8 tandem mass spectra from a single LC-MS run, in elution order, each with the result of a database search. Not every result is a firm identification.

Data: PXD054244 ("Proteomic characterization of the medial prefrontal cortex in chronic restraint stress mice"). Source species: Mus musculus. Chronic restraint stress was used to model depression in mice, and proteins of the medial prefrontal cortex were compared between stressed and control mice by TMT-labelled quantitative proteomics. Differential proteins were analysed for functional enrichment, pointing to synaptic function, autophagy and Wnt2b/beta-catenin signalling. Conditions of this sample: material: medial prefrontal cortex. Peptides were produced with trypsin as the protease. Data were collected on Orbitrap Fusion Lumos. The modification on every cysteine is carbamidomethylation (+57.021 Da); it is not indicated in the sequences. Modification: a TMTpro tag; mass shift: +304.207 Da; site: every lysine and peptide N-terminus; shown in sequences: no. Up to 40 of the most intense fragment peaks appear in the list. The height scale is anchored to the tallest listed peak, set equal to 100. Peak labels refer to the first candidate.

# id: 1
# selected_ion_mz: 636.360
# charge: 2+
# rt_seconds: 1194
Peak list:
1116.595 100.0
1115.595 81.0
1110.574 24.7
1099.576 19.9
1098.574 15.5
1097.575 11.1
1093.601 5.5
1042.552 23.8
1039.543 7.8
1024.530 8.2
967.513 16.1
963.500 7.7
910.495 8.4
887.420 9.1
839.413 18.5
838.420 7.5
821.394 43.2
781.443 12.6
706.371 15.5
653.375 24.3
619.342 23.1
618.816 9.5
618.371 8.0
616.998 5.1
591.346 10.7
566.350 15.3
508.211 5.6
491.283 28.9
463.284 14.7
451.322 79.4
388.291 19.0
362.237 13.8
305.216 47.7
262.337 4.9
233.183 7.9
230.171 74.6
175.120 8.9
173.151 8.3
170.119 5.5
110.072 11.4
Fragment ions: 451.322 is y1 +K; 566.350 is y2 +D; 653.375 is y3 +S; 910.495 is y6 +ADA; 362.237 is b1 +G; 619.342 is b4 +ADA; 706.371 is b5 +S; 821.394 is b6 +D; 591.346 is a4; 305.216 is cleaved tag
Proposed sequence: GADASDK [45%]; else anything else [55%]

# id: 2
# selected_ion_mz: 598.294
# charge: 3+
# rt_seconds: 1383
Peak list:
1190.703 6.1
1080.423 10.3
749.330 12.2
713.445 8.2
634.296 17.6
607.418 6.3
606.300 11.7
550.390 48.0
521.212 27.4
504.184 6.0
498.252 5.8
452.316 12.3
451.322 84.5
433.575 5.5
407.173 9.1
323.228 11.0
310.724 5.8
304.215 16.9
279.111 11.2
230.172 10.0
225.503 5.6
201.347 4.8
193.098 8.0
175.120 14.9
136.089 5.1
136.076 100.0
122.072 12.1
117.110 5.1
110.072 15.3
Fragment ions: none made
Proposed sequence: no reliable match

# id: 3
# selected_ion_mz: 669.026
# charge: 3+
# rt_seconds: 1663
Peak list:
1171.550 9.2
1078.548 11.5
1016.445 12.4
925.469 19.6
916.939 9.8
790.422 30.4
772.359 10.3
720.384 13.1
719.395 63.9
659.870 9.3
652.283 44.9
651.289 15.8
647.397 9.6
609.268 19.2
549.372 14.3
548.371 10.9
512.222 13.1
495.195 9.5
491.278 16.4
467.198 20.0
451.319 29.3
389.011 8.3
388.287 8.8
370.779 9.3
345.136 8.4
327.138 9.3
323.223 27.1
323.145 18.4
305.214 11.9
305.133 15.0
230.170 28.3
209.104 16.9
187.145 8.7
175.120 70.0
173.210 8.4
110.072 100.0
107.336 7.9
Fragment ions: none made
Proposed sequence: no peptide assigned

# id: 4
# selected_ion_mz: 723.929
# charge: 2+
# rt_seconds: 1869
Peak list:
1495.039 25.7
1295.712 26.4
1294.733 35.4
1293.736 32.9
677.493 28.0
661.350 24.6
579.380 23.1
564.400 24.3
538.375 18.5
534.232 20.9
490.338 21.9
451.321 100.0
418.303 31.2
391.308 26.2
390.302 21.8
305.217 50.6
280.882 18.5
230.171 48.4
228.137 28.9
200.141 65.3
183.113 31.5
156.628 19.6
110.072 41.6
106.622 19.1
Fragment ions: none made
Proposed sequence: unknown

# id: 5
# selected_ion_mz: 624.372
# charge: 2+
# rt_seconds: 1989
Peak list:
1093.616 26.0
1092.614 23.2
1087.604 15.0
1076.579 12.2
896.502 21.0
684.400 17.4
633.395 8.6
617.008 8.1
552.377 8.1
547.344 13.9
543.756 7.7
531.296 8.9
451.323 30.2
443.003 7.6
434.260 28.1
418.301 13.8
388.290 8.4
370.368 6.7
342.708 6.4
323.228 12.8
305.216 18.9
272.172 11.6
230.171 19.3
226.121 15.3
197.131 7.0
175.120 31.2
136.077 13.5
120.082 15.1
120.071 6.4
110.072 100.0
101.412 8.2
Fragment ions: none made
Proposed sequence: no peptide assigned

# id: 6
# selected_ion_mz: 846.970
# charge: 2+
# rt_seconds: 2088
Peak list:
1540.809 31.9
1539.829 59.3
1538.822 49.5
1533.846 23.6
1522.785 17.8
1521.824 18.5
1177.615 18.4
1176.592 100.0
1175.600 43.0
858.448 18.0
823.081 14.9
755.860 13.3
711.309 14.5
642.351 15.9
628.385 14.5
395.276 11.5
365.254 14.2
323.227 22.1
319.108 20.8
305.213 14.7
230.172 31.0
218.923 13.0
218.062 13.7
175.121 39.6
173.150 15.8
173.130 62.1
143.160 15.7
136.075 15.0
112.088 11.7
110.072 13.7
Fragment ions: none made
Proposed sequence: not identified

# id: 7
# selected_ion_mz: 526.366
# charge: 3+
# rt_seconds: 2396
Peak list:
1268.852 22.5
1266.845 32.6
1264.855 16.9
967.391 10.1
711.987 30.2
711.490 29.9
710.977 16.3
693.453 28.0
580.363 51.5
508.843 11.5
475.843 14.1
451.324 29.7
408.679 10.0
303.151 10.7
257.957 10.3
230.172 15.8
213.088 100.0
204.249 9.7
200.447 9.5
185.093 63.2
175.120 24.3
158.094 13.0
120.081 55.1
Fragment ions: none made
Proposed sequence: unassigned

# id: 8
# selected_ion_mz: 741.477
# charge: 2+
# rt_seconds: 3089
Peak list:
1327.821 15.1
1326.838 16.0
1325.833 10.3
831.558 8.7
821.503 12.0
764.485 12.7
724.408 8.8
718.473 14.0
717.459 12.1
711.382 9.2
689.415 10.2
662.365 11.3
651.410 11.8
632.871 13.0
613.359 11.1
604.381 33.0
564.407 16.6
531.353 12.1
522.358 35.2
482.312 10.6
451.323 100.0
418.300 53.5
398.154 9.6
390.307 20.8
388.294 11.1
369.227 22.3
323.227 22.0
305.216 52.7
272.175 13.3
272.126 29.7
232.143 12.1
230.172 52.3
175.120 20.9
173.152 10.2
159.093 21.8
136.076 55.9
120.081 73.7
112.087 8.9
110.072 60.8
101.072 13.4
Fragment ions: none made
Proposed sequence: not identified